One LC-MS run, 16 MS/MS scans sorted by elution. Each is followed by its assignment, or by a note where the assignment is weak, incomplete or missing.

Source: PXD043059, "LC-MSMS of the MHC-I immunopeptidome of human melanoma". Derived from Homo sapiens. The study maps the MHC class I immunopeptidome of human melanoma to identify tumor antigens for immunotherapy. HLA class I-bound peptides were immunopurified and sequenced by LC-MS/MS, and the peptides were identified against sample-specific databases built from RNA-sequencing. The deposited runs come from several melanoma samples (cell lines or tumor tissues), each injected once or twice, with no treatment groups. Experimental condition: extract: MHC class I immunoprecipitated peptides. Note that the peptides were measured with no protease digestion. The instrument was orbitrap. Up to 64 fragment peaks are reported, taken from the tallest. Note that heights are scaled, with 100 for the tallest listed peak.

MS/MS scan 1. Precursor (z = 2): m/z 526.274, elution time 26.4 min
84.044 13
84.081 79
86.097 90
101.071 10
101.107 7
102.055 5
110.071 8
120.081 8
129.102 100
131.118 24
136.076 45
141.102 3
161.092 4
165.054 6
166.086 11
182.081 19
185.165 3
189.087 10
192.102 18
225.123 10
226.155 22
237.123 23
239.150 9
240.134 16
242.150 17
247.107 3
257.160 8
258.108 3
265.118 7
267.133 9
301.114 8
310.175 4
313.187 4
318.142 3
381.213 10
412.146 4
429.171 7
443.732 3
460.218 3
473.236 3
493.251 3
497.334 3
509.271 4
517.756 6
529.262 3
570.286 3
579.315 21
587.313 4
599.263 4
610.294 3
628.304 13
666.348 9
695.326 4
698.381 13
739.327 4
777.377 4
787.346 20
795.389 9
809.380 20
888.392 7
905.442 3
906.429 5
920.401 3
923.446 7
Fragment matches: y1 = 166.09, y2 = 267.13, y5 = 579.32, y6 = 666.35, y7 = 795.39, y8 = 923.45, b2 = 257.16, b4 = 473.24, b4(2+) = 237.12, b5 = 570.29, b6 = 698.38, b8(2+) = 443.73, y7-H2O = 777.38, y8-H2O = 905.44, y8-NH3 = 906.43, b2-H2O = 239.15, b2-NH3 = 240.13, a1 = 101.11, precursor-NH3(2+) = 517.76, int. SPK = 313.19, imm. E-H2O = 84.04, imm. K-NH3 = 84.08, imm. Q = 101.07, imm. E = 102.06, imm. F = 120.08
Proposed peptide: KQESPKSTF [99%]
Theoretical neutral mass: 1050.5346 Da; Backbone bonds with an ion: 8 of 8; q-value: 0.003; Protein match: PHD finger protein 3 (PHF3, Q92576); Observed mass: 1050.533 Da

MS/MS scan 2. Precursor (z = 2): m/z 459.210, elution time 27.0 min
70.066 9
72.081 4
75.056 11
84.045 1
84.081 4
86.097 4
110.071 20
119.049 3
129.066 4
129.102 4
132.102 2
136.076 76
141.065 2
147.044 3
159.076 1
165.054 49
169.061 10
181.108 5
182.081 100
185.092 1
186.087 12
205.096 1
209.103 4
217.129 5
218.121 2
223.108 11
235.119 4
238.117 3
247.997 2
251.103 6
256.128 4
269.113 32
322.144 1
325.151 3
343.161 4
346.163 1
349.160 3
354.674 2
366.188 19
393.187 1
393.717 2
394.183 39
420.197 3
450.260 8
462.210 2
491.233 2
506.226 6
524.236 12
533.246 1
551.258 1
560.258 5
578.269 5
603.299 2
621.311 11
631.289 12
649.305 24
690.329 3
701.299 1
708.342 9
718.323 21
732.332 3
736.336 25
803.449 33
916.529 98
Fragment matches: y1 = 182.08, y2 = 269.11, y5 = 524.24, y7 = 732.33, b2 = 186.09, b4 = 394.18, b5 = 491.23, b6 = 578.27, b7 = 649.31, b8 = 736.34, y2-H2O = 251.10, y5-H2O = 506.23, b2-NH3 = 169.06, b6-H2O = 560.26, b7-H2O = 631.29, b8-H2O = 718.32, a4 = 366.19, a7 = 621.31, a8 = 708.34, int. SA-H2O = 141.07, int. SA = 159.08, int. AH-CO = 181.11, int. PS = 185.09, int. AH = 209.10, int. HP = 235.12, int. PSA-H2O = 238.12, int. PSA = 256.13, int. PSAS = 343.16, int. AHPS = 393.19, imm. P = 70.07, imm. Q-NH3 = 84.05, imm. H = 110.07, imm. Y = 136.08
Proposed peptide: GQAHPSASY [99%]
Theoretical neutral mass: 916.4039 Da; Backbone bonds with an ion: 6 of 8; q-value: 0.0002; Protein match: Probable JmjC domain-containing histone demethylation protein 2C (JMJD1C, Q15652); Observed mass: 916.405 Da

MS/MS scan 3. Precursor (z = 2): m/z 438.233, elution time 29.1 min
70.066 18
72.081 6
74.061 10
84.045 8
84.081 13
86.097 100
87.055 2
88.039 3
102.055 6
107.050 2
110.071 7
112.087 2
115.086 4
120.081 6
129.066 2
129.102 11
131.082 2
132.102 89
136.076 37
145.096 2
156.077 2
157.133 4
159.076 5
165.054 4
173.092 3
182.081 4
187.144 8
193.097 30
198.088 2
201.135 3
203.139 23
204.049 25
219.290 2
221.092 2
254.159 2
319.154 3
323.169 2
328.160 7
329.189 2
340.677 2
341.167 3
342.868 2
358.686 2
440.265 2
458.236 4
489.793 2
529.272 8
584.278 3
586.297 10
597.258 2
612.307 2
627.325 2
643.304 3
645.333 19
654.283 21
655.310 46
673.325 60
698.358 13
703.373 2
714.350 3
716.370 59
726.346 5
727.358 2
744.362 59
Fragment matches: y1 = 132.10, y2 = 203.14, y7 = 703.37, b2 = 173.09, b3 = 329.19, b4 = 458.24, b5 = 529.27, b6 = 586.30, b7 = 673.33, b8 = 744.36, b7-H2O = 655.31, b7-H2O(2+) = 328.16, b8-H2O = 726.35, a2 = 145.10, a7 = 645.33, a8 = 716.37, int. AG = 129.07, int. SA-CO = 131.08, int. SA = 159.08, imm. T = 74.06, imm. E-H2O = 84.05, imm. L/I = 86.10, imm. E = 102.06, imm. R-NH3 = 112.09
Proposed peptide: ATREAGSAL [99%]
Theoretical neutral mass: 874.4508 Da; Backbone bonds with an ion: 7 of 8; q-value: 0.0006; Protein match: Cyclin-A2 (CCNA2, P20248); Observed mass: 874.451 Da

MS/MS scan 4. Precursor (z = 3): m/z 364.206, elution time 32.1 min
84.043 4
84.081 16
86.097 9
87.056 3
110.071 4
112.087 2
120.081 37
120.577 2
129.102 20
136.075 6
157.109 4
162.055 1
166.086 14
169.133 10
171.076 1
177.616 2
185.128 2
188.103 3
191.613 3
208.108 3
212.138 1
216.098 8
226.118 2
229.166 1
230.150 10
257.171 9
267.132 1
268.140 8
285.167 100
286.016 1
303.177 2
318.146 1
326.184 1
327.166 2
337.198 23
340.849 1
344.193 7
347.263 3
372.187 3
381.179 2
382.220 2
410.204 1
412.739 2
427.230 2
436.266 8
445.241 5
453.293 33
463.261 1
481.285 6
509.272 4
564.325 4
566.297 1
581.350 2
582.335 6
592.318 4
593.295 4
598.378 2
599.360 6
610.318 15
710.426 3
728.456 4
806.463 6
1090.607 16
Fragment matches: y1 = 166.09, y2 = 267.13, y3 = 381.18, y4 = 509.27, y5 = 610.32, b2 = 285.17, b3 = 382.22, b3(2+) = 191.61, b4 = 481.29, b5 = 582.34, b6 = 710.43, b7(2+) = 412.74, b8(2+) = 463.26, y5-NH3 = 593.30, b2-NH3 = 268.14, b5-H2O = 564.33, b7-H2O = 806.46, a2 = 257.17, a4 = 453.29, int. NT-CO = 188.10, int. TK-H2O = 212.14, int. NT = 216.10, int. QP = 226.12, int. TK = 230.15, int. TKN-H2O = 326.18, int. TKN = 344.19, int. TKNT = 445.24, imm. Q-NH3 = 84.04, imm. K-NH3 = 84.08, imm. N = 87.06, imm. R-NH3 = 112.09, imm. F = 120.08
Proposed peptide: RQPVTKNTF [99%]
Theoretical neutral mass: 1089.5931 Da; Backbone bonds with an ion: 7 of 8; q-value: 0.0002; Observed mass: 1089.596 Da

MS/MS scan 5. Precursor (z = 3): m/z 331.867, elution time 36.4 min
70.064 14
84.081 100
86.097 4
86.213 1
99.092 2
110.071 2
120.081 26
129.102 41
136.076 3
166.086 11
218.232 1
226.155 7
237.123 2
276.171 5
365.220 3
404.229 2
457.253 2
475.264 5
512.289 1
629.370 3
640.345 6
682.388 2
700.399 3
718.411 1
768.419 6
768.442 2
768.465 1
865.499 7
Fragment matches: y1 = 166.09, y2 = 237.12, y3 = 365.22, y4 = 512.29, y6 = 640.35, y7 = 768.44, y8 = 865.50, b2 = 226.16, b6 = 629.37, int. KGAF = 404.23, imm. P = 70.06, imm. K-NH3 = 84.08, imm. F = 120.08
Proposed peptide: KPKGAFKAF [99%]
Theoretical neutral mass: 992.5807 Da; Backbone bonds with an ion: 7 of 8; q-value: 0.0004; Protein match: NSFL1 cofactor p47 (NSFL1C, Q9UNZ2); Observed mass: 992.579 Da

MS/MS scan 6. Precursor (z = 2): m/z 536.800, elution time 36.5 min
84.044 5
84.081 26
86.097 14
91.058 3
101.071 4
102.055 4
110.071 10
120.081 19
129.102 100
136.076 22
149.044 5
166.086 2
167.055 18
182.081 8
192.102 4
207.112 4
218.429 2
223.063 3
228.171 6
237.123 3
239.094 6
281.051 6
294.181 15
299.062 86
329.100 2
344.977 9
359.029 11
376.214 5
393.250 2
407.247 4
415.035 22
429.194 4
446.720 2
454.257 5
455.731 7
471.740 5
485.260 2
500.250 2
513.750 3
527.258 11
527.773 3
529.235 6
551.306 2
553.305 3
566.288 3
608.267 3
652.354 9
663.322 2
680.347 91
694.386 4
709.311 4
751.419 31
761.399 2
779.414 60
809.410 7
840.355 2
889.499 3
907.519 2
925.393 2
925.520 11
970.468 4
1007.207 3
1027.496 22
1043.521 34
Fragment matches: y1 = 166.09, y2 = 294.18, y3 = 393.25, b3 = 407.25, b5 = 551.31, b6 = 680.35, b7 = 779.41, b8 = 907.52, b8(2+) = 454.26, b6-NH3 = 663.32, b7-H2O = 761.40, b8-H2O = 889.50, a6 = 652.35, a7 = 751.42, imm. E-H2O = 84.04, imm. K-NH3 = 84.08, imm. L/I = 86.10, imm. E = 102.06, imm. H = 110.07, imm. F = 120.08
Proposed peptide: RLHSGEVKF [99%]
Theoretical neutral mass: 1071.5825 Da; Backbone bonds with an ion: 5 of 8; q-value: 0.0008; Protein match: WD repeat and coiled-coil-containing protein (WDCP, Q9H6R7); Observed mass: 1071.585 Da

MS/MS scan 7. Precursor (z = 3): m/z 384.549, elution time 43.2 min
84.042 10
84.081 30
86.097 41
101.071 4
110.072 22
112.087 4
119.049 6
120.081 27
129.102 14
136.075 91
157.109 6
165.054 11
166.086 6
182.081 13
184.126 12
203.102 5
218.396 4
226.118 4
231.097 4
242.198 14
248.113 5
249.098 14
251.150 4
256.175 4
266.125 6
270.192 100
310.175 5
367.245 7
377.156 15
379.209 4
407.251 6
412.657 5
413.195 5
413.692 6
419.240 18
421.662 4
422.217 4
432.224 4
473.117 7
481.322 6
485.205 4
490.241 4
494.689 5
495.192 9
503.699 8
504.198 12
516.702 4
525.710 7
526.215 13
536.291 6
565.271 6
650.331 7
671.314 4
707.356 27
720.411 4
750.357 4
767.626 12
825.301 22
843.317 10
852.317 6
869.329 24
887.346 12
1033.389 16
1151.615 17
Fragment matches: y1 = 182.08, y3 = 432.22, b2 = 270.19, b3 = 367.25, b3(2+) = 184.13, b6 = 720.41, y5-NH3 = 671.31, a2 = 242.20, int. QHI = 379.21, imm. L/I = 86.10, imm. Q = 101.07, imm. H = 110.07, imm. R-NH3 = 112.09, imm. Y = 136.08
Proposed peptide: RLPPQQHIY [98%]
Theoretical neutral mass: 1150.6247 Da; Backbone bonds with an ion: 4 of 8; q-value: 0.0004; Protein match: E3 SUMO-protein ligase RanBP2 (RANBP2, P49792); Observed mass: 1150.625 Da

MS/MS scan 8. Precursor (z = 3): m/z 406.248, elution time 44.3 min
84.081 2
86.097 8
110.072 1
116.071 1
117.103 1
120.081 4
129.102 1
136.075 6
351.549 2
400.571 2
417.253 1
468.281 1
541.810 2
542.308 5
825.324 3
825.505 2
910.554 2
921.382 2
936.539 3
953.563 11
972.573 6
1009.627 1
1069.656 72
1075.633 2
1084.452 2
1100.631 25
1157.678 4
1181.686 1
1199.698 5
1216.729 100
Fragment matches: y6(2+) = 417.25, y7-NH3 = 972.57, y8-NH3 = 1100.63, precursor-NH3(3+) = 400.57, precursor = 1216.73, imm. L/I = 86.10, imm. F = 120.08
Proposed peptide: VQRILRERF [60%] or another sequence or form [40%]
Observed mass: 1215.722 Da

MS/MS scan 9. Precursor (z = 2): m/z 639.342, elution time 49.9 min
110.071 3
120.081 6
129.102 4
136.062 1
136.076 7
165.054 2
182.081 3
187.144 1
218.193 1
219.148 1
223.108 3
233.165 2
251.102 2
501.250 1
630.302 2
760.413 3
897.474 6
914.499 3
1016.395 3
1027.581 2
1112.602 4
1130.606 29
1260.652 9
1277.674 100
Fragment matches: y7 = 914.50, y8 = 1027.58, b2 = 251.10, b4 = 501.25, b9 = 1112.60, y6-NH3 = 760.41, y7-NH3 = 897.47, a2 = 223.11, precursor = 1277.67, imm. H = 110.07, imm. F = 120.08, imm. Y = 136.08
Proposed peptide: SYIHEVARRF [90%]
Theoretical neutral mass: 1276.6677 Da; Backbone bonds with an ion: 4 of 9; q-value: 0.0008; Protein match: Unconventional myosin-Id (MYO1D, O94832); Observed mass: 1276.669 Da

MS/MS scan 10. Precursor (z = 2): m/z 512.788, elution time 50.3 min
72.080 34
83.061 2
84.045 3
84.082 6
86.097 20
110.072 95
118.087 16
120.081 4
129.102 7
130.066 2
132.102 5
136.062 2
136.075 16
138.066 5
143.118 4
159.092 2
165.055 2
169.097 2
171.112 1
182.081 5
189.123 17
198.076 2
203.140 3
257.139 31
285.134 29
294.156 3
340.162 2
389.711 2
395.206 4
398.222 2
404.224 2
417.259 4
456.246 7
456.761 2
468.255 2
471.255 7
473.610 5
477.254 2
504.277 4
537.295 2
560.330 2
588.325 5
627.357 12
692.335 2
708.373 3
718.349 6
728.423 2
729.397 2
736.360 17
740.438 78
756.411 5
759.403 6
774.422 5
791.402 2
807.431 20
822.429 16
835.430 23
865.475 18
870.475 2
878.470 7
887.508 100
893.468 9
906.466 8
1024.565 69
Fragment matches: y1 = 132.10, y2 = 203.14, y5 = 471.26, y6 = 627.36, y7 = 740.44, y8 = 887.51, b2 = 285.13, b3 = 398.22, b7 = 822.43, b8 = 893.47, y8-NH3 = 870.48, b4-NH3 = 537.30, a2 = 257.14, a8 = 865.48, precursor-NH3(2+) = 504.28, precursor = 1024.57, int. PGNA = 340.16, int. FIR = 417.26, imm. L/I = 86.10, imm. H = 110.07, imm. F = 120.08
Proposed peptide: HFIRPGNAL [99%]
Theoretical neutral mass: 1023.5614 Da; Backbone bonds with an ion: 6 of 8; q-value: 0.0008; Protein match: Exosome complex exonuclease RRP44 (DIS3, Q9Y2L1); Observed mass: 1023.561 Da

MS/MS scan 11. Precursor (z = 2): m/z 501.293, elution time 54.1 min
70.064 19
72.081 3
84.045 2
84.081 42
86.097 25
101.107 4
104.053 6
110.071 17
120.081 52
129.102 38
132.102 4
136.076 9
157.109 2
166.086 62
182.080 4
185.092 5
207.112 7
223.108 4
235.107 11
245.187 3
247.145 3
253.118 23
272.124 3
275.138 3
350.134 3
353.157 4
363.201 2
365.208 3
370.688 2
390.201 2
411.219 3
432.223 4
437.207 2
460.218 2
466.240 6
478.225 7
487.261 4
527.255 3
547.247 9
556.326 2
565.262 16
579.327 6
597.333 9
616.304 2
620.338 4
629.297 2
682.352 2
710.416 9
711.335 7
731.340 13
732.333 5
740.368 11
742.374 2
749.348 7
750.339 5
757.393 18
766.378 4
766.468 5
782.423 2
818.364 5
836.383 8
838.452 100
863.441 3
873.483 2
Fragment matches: y1 = 132.10, y2 = 245.19, y6 = 597.33, y7 = 710.42, y8 = 873.48, b7 = 757.39, y6-H2O = 579.33, b2-NH3 = 275.14, b7-NH3 = 740.37, b7-NH3(2+) = 370.69, a1 = 101.11, imm. K-NH3 = 84.08, imm. L/I = 86.10, imm. H = 110.07, imm. Y = 136.08
Proposed peptide: KYLHSAGIL [50%] or KYIHSAGII [50%]
Observed mass: 1000.571 Da
Apparently also in the isolation window: KSFDSPSSF (2+), giving y1 = 166.09, y2 = 253.12, b3 = 363.20, b4 = 478.23, b5 = 565.26, b7 = 749.35

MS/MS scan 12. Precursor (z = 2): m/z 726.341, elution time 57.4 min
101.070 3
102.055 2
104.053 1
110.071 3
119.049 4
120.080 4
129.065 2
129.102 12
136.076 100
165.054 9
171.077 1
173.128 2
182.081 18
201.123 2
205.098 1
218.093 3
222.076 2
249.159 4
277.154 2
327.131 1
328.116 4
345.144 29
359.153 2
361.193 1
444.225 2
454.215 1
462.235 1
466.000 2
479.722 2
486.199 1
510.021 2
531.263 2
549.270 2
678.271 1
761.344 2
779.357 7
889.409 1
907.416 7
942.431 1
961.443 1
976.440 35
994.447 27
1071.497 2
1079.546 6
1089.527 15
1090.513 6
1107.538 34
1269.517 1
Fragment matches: y1 = 182.08, y2 = 345.14, b3 = 361.19, b4 = 462.24, b5 = 549.27, b7 = 779.36, b8 = 907.42, b8(2+) = 454.22, b9 = 994.45, b10 = 1107.54, y2-H2O = 327.13, b4-H2O = 444.23, b5-H2O = 531.26, b7-H2O = 761.34, b8-H2O = 889.41, b9-H2O = 976.44, b10-H2O = 1089.53, b10-NH3 = 1090.51, int. SL-CO = 173.13, int. SL = 201.12, int. LY-CO = 249.16, int. LY = 277.15, int. TEQ = 359.15, imm. Q = 101.07, imm. E = 102.06, imm. M = 104.05, imm. Y = 136.08
Proposed peptide: KTMTSTEQSLYY [99%]
Theoretical neutral mass: 1450.6650 Da; Backbone bonds with an ion: 8 of 11; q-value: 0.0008; Protein match: Protein GREB1 (GREB1, Q4ZG55); Observed mass: 1450.667 Da

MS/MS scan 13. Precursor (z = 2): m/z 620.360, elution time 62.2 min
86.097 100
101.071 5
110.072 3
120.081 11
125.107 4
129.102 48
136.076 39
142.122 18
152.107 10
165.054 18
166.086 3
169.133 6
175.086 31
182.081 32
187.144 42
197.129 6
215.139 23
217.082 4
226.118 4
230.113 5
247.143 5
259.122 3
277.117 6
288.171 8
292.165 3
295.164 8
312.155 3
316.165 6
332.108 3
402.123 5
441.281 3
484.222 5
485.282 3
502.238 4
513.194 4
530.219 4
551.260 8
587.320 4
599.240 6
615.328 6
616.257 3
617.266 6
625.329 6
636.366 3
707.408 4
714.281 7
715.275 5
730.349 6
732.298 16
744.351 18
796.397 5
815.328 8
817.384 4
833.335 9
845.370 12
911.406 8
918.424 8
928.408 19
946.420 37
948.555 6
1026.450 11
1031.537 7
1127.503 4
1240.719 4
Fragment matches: y1 = 166.09, y5 = 636.37, y6 = 707.41, y8 = 948.56, b2 = 292.17, y2-NH3 = 277.12, b5-NH3 = 587.32, int. LQAK = 441.28, imm. L/I = 86.10, imm. Q = 101.07, imm. F = 120.08, imm. Y = 136.08
Proposed peptide: KYLQAKLTQF [90%]
Theoretical neutral mass: 1238.7023 Da; Backbone bonds with an ion: 4 of 9; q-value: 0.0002; Protein match: NEDD8 ultimate buster 1 (NUB1, Q9Y5A7); Observed mass: 1238.705 Da

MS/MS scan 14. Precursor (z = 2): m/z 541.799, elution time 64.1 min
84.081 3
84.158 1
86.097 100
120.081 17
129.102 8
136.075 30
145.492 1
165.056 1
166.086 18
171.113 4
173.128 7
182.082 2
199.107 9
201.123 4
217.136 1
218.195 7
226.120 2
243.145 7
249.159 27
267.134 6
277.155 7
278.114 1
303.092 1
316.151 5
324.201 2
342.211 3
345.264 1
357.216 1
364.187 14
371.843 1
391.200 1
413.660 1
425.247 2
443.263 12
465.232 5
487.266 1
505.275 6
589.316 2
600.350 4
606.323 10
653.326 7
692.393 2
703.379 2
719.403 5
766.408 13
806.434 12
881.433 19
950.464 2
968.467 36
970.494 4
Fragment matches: y1 = 166.09, y2 = 267.13, y3 = 364.19, y4 = 465.23, y6 = 692.39, y7 = 806.43, b2 = 277.16, b3 = 391.20, b6 = 719.40, b5-H2O = 600.35, a2 = 249.16, int. TP-CO = 171.11, int. VT-CO = 173.13, int. TP = 199.11, int. VT = 201.12, int. NK = 243.15, int. YN = 278.11, int. NKV = 342.21, int. NKVT = 443.26, int. YNKV = 505.28, imm. K-NH3 = 84.08, imm. L/I = 86.10, imm. F = 120.08, imm. Y = 136.08
Proposed peptide: IYNKVTPTF [99%]
Theoretical neutral mass: 1081.5808 Da; Backbone bonds with an ion: 6 of 8; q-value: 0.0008; Protein match: Sprouty-related, EVH1 domain-containing protein 1 (SPRED1, Q7Z699); Observed mass: 1081.583 Da

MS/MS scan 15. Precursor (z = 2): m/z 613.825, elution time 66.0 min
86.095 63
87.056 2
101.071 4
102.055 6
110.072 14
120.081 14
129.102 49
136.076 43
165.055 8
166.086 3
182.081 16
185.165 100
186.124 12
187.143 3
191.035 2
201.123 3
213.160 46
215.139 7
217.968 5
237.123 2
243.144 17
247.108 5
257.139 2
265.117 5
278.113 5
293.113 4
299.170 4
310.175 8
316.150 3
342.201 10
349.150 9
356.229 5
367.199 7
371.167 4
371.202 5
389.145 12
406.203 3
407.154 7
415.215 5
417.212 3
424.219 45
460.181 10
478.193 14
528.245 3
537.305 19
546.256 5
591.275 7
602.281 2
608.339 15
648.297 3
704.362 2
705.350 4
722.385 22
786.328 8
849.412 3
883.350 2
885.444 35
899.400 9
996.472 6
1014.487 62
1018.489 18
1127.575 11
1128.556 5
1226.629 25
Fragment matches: y1 = 182.08, y2 = 310.18, y3 = 367.20, y4 = 424.22, y5 = 537.31, y6 = 608.34, y7 = 722.39, y8 = 885.44, y9 = 1014.49, y10 = 1127.58, b2 = 213.16, b3 = 342.20, y7-NH3 = 705.35, y9-H2O = 996.47, b5-NH3 = 602.28, a2 = 185.17, int. GK = 186.12, int. GGK = 243.14, int. EY-CO = 265.12, int. YN = 278.11, int. EY = 293.11, int. NAI = 299.17, int. YNA = 349.15, int. IGGK = 356.23, int. EYN-H2O = 389.15, int. EYN = 407.15, int. EYNA = 478.19, imm. L/I = 86.10, imm. N = 87.06, imm. E = 102.06, imm. Y = 136.08
Proposed peptide: VLEYNAIGGKY [99%]
Theoretical neutral mass: 1225.6343 Da; Backbone bonds with an ion: 10 of 10; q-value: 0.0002; Protein match: Farnesyl pyrophosphate synthase (FDPS, P14324); Observed mass: 1225.635 Da

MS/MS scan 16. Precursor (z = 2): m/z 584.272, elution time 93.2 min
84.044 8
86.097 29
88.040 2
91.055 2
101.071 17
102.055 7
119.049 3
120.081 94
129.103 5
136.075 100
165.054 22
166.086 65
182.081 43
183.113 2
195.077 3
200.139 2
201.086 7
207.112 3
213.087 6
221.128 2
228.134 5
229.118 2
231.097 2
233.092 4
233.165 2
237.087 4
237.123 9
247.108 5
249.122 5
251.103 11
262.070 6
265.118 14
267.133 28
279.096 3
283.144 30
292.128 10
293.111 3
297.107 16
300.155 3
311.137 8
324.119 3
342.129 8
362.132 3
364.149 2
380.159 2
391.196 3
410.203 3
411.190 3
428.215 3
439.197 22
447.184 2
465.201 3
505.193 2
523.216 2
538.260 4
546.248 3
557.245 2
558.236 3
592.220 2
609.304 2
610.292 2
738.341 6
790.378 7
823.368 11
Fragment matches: y1 = 166.09, y2 = 267.13, b2 = 311.14, b3 = 439.20, b4 = 538.26, b5 = 609.30, b6 = 738.34, y2-H2O = 249.12, a2 = 283.14, int. QV-CO = 200.14, int. AE = 201.09, int. QV = 228.13, int. YT-CO = 237.12, int. YT-H2O = 247.11, int. YT = 265.12, int. YQ = 292.13, int. EY = 293.11, int. VAE = 300.16, int. AEY = 364.15, int. YQV = 391.20, int. QVAE = 428.22, imm. E-H2O = 84.04, imm. Q = 101.07, imm. E = 102.06, imm. F = 120.08, imm. Y = 136.08
Proposed peptide: FYQVAEYTF [99%]
Theoretical neutral mass: 1166.5284 Da; Backbone bonds with an ion: 7 of 8; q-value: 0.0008; Protein match: N-acylglucosamine 2-epimerase (RENBP, P51606); Observed mass: 1166.529 Da